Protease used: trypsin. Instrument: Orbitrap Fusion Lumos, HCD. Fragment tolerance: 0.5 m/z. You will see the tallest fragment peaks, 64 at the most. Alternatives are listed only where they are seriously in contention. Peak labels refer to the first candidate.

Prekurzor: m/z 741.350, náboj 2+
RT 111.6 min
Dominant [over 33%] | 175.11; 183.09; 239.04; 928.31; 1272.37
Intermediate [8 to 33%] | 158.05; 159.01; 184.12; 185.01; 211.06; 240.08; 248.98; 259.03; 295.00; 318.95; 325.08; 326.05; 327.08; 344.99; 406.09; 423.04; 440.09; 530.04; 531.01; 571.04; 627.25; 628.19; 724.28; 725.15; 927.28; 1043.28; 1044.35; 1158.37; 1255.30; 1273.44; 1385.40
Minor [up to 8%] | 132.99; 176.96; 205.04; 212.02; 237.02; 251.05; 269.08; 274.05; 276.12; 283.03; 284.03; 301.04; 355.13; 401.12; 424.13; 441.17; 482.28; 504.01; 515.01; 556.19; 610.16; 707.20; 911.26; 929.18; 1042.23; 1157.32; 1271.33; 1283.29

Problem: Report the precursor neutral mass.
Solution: Neutral mass: 1480.685 Da; formula: (m/z − 1.00728) × 2.

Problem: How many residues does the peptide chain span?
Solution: Length: 12 residues.

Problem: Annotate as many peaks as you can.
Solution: 175.11 is y1 +R, 276.12 is y2 +T, 627.25 is y5 +GFF, 927.28 is y7 +WN, 1157.32 is y9 +DD, 1271.33 is y10 +N, 211.06 is b2 +PL, 325.08 is b3 +N, 440.09 is b4 +D, 158.05 is y1-NH3, 259.03 is y2-NH3, 406.09 is y3-NH3, 610.16 is y5-NH3, 183.09 is a2, 423.04 is y3 or b4-NH3, 724.28 is b6-NH3 or y6-NH3, 159.01 is W immonium

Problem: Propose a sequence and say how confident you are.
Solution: PLNDDWNGFFTR
Conf.: confident

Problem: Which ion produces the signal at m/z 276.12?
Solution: The signal at m/z 276.12 corresponds to y2, namely the last 2 residues (TR), charge 1+.

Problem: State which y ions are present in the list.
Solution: y1, y2, y5, y7, y9 and y10.

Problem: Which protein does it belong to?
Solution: Uncharacterized protein ORF70 (ORF70, F1D192, Vibrio phage), residues 98 to 109.

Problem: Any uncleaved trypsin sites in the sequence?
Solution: No missed cleavages.